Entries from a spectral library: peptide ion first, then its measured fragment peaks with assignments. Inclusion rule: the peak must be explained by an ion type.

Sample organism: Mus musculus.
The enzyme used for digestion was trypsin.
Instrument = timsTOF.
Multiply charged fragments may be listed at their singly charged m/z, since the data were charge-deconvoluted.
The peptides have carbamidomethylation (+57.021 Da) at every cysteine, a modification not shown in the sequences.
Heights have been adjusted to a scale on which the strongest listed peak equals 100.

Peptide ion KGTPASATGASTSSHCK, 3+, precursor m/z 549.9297
129.103;100 y1-H2O | 130.087;12 y1-NH3 | 147.114;15 y1 | 169.098;15 b2-NH3 | 186.125;11 b2 | 238.120;6 GTP-H2O internal | 256.130;12 GTP internal | 270.146;14 b3-NH3 | 287.172;9 b3 | 307.144;20 y2 |
327.168;10 GTPA internal | 444.204;12 y3 | 524.286;9 b6-H2O | 531.237;20 y4 | 542.297;13 b6 | 595.326;9 b7-H2O | 613.333;20 b7 | 618.271;35 y5 | 681.314;7 y14++ | 696.369;26 b8-H2O |
714.376;6 b8 | 719.318;45 y6 | 753.391;16 b9-H2O | 771.406;31 b9 | 806.346;55 y7 | 842.444;9 b10 | 877.387;6 y8 | 934.408;24 y9 | 1035.457;6 y10
Confidence: 99%

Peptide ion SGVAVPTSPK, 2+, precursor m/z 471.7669
70.066;42 imm. P | 72.082;100 imm. V | 74.061;16 imm. T | 84.081;34 imm. K-NH3 | 101.108;2 imm. K | 117.066;1 a2 | 129.102;33 y1-H2O | 130.087;11 y1-NH3 | 145.061;2 b2 | 147.113;14 y1 |
226.119;1 b3-H2O | 244.129;21 b3 | 244.166;5 y2 | 315.166;6 b4 | 331.197;6 y3 | 529.301;14 y5 | 628.361;2 y6 | 699.400;8 y7
Confidence: 99%

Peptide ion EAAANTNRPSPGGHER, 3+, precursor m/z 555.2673
115.087;9 AA-CO internal | 143.082;6 AA internal | 155.082;17 PG internal | 173.093;28 a2 | 175.120;45 y1 | 183.077;14 b2-H2O | 186.087;3 AN internal | 201.088;14 b2 | 212.103;3 PGG internal | 254.115;26 b3-H2O |
272.125;5 b3 | 325.152;7 b4-H2O | 652.316;37 y6 | 723.852;7 y14-NH3++ | 836.403;22 y8 | 1106.544;20 y10 | 1207.599;54 y11 | 1304.611;45 y12-NH3 | 1321.640;100 y12 | 1375.654;23 y13-NH3 |
1392.675;61 y13 | 1463.714;74 y14 | 1534.749;7 y15
Confidence: 99%